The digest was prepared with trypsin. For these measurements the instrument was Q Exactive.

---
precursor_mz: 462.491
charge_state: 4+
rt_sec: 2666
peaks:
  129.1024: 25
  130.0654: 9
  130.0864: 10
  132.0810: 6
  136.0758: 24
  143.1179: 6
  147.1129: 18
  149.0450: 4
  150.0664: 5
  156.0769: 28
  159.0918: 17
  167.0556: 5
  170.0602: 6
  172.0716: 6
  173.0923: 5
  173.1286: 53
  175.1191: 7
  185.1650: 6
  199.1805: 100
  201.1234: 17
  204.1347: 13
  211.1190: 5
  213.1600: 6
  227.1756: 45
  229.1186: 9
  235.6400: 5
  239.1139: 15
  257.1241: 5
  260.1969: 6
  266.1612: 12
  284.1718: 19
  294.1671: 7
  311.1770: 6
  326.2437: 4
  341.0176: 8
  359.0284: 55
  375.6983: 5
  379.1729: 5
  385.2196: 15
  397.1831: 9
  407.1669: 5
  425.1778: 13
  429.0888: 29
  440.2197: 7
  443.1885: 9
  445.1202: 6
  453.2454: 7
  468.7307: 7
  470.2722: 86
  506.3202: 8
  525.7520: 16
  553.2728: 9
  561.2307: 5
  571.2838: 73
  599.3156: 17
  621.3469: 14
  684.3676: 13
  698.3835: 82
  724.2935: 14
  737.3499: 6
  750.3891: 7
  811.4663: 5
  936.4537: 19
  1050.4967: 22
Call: HRLVDEEGNLIGETHK
Match probability: 0.99
Chemical formula: C78H127N25O27
Intensity explained: 30%
Cleavages seen: 12 of 15
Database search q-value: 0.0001
Peak identities:
y1-H2O 129.1024
y1-NH3 130.0864
y1 147.1129
y2-H2O 266.1612
y2 284.1718
b2 294.1671
b5²⁺ 311.1770
b6²⁺ 375.6983
y3 385.2196
internal-GETH 425.1778
b7²⁺ 440.2197
b8²⁺ 468.7307
b4 506.3202
b9²⁺ 525.7520
y5-H2O 553.2728
y5 571.2838
b5 621.3469
y6 684.3676
b6 750.3891
b8 936.4537
b9 1050.4967